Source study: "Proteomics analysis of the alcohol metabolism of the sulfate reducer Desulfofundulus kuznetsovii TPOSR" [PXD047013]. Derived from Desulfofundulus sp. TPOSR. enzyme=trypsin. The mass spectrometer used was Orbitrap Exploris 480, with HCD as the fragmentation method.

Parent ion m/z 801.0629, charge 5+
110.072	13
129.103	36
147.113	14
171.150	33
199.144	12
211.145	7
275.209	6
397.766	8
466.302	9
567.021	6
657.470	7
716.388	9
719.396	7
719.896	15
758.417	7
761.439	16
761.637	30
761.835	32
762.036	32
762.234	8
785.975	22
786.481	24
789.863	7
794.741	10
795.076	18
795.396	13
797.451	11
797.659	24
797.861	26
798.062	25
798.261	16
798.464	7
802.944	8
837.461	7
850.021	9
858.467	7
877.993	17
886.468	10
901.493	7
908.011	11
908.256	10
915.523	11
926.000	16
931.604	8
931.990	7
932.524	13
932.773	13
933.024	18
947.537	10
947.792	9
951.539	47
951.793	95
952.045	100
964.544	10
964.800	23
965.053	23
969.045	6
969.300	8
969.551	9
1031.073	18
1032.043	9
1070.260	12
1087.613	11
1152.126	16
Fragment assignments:
  147.113 y1 +K
  275.209 y2 +K
  657.470 y6
  397.766 y7++ +H
  931.604 y8 +H
  466.302 y8++
  785.975 y14++
  850.021 y15++ +K
  567.021 y15+++
  761.439 y33^5
  199.144 b2 +VV
  926.000 b16++
  1031.073 b18++ +PL
  1087.613 b19++ +L
  1152.126 b20++ +E
  129.103 y1-H2O
  171.150 a2
  797.451 precursor-H2O^5
  797.659 precursor-NH3^5
  110.072 imm(H)
  761.637 y33^5 M+1
  761.835 y33^5 M+2
  762.036 y33^5 M+3
  786.481 y14++ M+1
  797.861 precursor-NH3^5 M+1
  798.062 precursor-NH3^5 M+2
  798.261 precursor-NH3^5 M+3
Best match: VVPGRPIPEEYTRENLPLLEKGIENLIHHIGIVKK
How sure: high
Mods: none
Chemical formula: C183H302N50O50
Error: +3.9 ppm
Explained intensity: 44%
Cleavages seen: 11 of 34
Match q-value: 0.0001
Observed mass: 4000.278 Da